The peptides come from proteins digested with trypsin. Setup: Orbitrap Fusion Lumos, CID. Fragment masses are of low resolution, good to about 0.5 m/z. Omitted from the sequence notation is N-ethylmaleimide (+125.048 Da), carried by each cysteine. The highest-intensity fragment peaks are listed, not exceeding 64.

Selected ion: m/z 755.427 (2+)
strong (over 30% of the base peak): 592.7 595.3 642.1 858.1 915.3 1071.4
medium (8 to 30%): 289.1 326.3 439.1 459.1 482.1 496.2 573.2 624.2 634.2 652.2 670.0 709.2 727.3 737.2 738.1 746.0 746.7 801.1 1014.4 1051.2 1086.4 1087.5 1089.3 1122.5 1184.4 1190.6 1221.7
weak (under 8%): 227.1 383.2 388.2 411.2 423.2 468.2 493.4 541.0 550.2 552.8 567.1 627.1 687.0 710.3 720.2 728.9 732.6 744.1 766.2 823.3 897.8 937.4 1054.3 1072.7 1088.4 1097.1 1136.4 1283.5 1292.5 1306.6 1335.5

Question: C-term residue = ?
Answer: R, arginine.

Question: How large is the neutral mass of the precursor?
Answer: (m/z − 1.00728) × 2 = 1508.839 Da.

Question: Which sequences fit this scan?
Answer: IIVIGVGGGGNNAVNR 99%

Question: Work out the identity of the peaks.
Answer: 227.1 (b2), 289.1 (y2), 326.3 (b3), 388.2 (y3), 411.2 (a4), 439.1 (b4), 459.1 (y4), 468.2 (a5), 496.2 (b5), 573.2 (y5), 592.7 (y13^2), 595.3 (b6), 624.2 (a7), 634.2 (b7-H2O), 642.1 (y14^2), 652.2 (b7), 687.0 (y6), 709.2 (b8), 710.3 (b8 M+1), 727.3 (y7-NH3), 744.1 (y7), 766.2 (b9), 801.1 (y8), 823.3 (b10), 858.1 (y9), 915.3 (y10), 937.4 (b11), 1014.4 (y11), 1054.3 (y12-NH3), 1071.4 (y12), 1122.5 (b13), 1184.4 (y13), 1221.7 (b14), 1283.5 (y14), 1335.5 (b15)